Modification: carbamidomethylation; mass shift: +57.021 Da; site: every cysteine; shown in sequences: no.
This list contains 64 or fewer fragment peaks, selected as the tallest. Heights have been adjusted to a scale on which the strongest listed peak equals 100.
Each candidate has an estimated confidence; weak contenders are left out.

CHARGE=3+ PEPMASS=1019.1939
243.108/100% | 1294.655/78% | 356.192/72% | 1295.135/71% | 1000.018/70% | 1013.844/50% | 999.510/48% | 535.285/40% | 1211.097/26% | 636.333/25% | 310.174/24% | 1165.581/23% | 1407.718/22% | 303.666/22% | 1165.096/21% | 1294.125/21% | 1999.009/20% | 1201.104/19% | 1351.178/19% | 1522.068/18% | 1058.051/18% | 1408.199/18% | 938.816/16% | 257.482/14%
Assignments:
310.174 y_2 +YK
535.285 y_4 +PQ
636.333 y_5 +T
999.510 y_18^2
243.108 b_2 +NQ
356.192 b_3 +L
1000.018 y_18^2 isotope
Hits:
* NQLLGMASKDPTLQGVRPNGLNDTPQYK, probability 0.90
Chemical formula: C131H215N39O43S; Calculated monoisotopic mass: 3054.5557 Da; Bonds covered: 6 of 27; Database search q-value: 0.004; Observed mass: 3054.560 Da; Order taken from the database: N1-Q2, L4-D10, P11-D23, P25-Q26, Y27-K28

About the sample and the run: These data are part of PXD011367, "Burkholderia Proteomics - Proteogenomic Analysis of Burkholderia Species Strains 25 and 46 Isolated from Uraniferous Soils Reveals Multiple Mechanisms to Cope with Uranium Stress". Species sampled: Burkholderia sp. H5.7(2011). Recorded for this sample: strain: SRS-46; genome: SAMN08567954; material: cells; treatment: untreated (no uranium); dose: 0 µM uranium; time: 1 day; medium: 4 M medium with 0.04% yeast extract. Cleaved with trypsin. Instrument for these spectra: Q Exactive.